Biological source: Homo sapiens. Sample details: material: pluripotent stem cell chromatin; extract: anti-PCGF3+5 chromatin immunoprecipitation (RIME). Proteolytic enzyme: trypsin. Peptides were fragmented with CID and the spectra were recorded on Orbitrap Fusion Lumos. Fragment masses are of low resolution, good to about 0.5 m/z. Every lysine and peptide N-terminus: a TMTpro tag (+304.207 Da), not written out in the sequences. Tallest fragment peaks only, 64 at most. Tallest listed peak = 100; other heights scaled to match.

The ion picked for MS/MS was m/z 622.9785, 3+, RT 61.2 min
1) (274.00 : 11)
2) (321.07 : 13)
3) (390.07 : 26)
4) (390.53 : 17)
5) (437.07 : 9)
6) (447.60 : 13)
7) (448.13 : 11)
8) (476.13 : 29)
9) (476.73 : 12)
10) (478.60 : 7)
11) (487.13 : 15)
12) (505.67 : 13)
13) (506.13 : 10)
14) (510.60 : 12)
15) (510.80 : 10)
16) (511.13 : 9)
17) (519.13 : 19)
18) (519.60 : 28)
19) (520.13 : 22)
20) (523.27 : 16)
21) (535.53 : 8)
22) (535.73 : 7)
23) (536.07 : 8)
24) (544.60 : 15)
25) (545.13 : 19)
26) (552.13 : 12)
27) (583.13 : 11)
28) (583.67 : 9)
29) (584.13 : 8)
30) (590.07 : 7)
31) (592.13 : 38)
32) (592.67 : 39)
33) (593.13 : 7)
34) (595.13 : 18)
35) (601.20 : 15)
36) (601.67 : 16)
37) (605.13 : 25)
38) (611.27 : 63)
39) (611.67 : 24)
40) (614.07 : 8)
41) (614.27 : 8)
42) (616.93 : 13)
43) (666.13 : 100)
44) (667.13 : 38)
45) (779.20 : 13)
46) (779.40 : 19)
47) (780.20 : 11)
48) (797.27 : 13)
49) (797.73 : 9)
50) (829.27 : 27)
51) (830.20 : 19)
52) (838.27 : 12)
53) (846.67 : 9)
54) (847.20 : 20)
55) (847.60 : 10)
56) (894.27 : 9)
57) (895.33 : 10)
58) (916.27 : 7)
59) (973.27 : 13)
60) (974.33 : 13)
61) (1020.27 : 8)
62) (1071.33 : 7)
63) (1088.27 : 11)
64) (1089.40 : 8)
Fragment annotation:
- 274.00: y2 +VR
- 437.07: y3 +Y
- 552.13: y4 +D
- 666.13: y5 +N
- 829.27: y6 +Y
- 916.27: y7 +S
- 973.27: y8 +G
- 487.13: y8²⁺
- 1088.27: y9 +N[+0.9840]
- 544.60: y9²⁺
- 519.13: b2 +DV
- 779.40: b4 +FL
- 894.27: b5 +N[+0.9840]
- 476.13: b6²⁺ +G
- 519.60: b7²⁺ +S
- 797.27: b11²⁺
- 1071.33: y9-NH3
- 535.73: y9-H2O²⁺
- 1020.27: b7-H2O
- 510.80: b7-H2O²⁺
- 592.13: b8-H2O²⁺ or y10-H2O²⁺
- 601.20: y10²⁺ or b8²⁺
- 616.93: precursor-H2O³⁺
- 667.13: y5+i
- 1089.40: y9+i
ID: DVFLN[+0.9840]GSYNDYVR, 95%
PTMs: deamidation on N5
Formula: C78[13C]7H124N18[15N]2O27
Theoretical neutral mass: 1865.9120 Da
Precursor mass error: +0.9 ppm
Matched intensity: 45%
Bonds covered: 9 of 12
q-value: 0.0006
Protein's organism: Homo sapiens
Stretches of unproven order: D1-V2, F3-L4, V12-R13